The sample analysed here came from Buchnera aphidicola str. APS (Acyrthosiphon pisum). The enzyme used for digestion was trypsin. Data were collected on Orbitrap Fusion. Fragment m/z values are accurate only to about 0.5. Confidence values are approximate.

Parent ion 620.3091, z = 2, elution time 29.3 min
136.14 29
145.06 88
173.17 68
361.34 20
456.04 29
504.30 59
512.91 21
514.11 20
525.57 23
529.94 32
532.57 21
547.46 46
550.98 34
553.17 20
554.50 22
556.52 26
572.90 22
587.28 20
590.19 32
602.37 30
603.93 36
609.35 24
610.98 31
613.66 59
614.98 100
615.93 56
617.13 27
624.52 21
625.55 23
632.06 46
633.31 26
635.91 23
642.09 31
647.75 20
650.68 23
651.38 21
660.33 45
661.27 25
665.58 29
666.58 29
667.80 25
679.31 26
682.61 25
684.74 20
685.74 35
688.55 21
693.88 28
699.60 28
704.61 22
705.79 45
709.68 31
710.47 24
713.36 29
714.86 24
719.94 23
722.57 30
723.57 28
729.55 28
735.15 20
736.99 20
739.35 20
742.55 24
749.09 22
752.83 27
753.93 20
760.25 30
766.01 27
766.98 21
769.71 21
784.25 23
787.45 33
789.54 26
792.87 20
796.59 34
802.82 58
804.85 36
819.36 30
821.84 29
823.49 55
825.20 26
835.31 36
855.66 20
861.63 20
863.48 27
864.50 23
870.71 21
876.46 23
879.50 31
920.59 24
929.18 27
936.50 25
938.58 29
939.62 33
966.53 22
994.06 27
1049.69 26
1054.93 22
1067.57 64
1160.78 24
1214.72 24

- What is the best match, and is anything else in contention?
  TAEDYLGETIK
Est. probability: 99%
Competing matches: none

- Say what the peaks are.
  * 361.34 = y3
* 547.46 = y5
* 660.33 = y6
* 823.49 = y7
* 938.58 = y8
* 1067.57 = y9
* 173.17 = b2
* 879.50 = b8
* 145.06 = a2
* 136.14 = Imm-Y
* 661.27 = y6 isotope

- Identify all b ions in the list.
  b2 and b8.

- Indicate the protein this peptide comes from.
  Chaperone protein DnaK (dnaK, O32464), residues 126 to 136.